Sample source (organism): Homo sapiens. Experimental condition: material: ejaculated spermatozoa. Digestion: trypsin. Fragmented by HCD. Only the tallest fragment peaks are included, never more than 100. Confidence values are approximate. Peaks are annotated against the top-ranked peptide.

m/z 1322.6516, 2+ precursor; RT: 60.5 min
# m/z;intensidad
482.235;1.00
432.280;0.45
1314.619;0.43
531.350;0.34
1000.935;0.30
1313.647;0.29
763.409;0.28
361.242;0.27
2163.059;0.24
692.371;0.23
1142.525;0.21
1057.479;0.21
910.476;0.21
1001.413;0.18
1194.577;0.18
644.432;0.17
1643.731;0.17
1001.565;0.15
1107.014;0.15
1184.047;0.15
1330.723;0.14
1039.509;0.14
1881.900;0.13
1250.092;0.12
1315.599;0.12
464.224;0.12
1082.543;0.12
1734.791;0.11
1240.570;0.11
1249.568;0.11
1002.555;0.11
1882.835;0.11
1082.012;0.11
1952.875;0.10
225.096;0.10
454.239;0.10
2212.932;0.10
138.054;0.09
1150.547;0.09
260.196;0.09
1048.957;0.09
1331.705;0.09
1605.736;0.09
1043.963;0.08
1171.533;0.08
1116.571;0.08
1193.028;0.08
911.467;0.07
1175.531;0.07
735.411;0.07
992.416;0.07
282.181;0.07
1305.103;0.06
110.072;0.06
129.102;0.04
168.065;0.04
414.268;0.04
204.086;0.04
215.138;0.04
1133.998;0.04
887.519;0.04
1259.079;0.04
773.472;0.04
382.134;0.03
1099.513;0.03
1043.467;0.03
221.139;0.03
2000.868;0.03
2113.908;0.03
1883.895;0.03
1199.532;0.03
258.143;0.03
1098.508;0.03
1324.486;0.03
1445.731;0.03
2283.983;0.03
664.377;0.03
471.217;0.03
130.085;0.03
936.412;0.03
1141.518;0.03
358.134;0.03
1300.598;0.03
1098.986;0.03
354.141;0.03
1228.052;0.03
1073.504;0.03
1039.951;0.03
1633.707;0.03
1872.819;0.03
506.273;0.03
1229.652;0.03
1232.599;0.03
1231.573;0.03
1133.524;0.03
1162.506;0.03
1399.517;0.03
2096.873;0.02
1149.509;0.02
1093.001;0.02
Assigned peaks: [(260.20, "y2 +IK"), (361.24, "y3 +T"), (432.28, "y4 +A"), (531.35, "y5 +V"), (644.43, "y6 +I"), (773.47, "y7 +E"), (887.52, "y8 +N"), (1001.57, "y9 +N"), (1116.57, "y10 +D"), (1229.65, "y11 +L"), (1330.72, "y12 +T"), (1445.73, "y13 +D"), (1734.79, "y15 +EC[+57.0215]"), (1881.90, "y16 +F"), (2163.06, "y19 +PLA"), (1150.55, "y20^2 +H"), (258.14, "b2 +KE"), (482.24, "b4 +SH"), (692.37, "b6 +PL"), (763.41, "b7 +A"), (910.48, "b8 +F"), (1039.51, "b9 +E"), (1199.53, "b10 +C[+57.0215]"), (1643.73, "b14"), (936.41, "b16^2 +NN"), (2000.87, "b17 +E"), (1000.94, "b17^2"), (2113.91, "b18 +I"), (1057.48, "b18^2"), (1107.01, "b19^2 +V"), (1142.53, "b20^2 +A"), (129.10, "y1-H2O"), (130.09, "y1-NH3"), (414.27, "y4-H2O"), (1073.50, "y19-NH3^2"), (1250.09, "y22-NH3^2"), (464.22, "b4-H2O"), (992.42, "b17-NH3^2"), (1048.96, "b18-NH3^2"), (1098.51, "b19-NH3^2"), (1133.52, "b20-H2O^2"), (1134.00, "b20-NH3^2"), (1184.05, "b21-H2O^2"), (1240.57, "b22-H2O^2"), (454.24, "a4"), (664.38, "a6"), (735.41, "a7"), (1313.65, "p-H2O^2"), (215.14, "internal TL"), (225.10, "internal SH"), (282.18, "internal PLA"), (354.14, "internal ESH"), (358.13, "internal NNE"), (471.22, "internal NNEI"), (110.07, "imm H")]
Proposed sequence: KESHPLAFEC[+57.0215]DTLDNNEIVATIK - 0.99
Formula: C114H182N30O40S
Precursor mass error: +1.4 ppm
Intensity explained: 70%
Backbone bonds with an ion: 19 of 22
Source protein: Sperm acrosome membrane-associated protein 1 (SPACA1, Q9HBV2)
Protein positions: 174-196
Observed mass: 2643.289 Da
Residues whose order the peaks leave open: K1-E2, P5-L6, I22-K23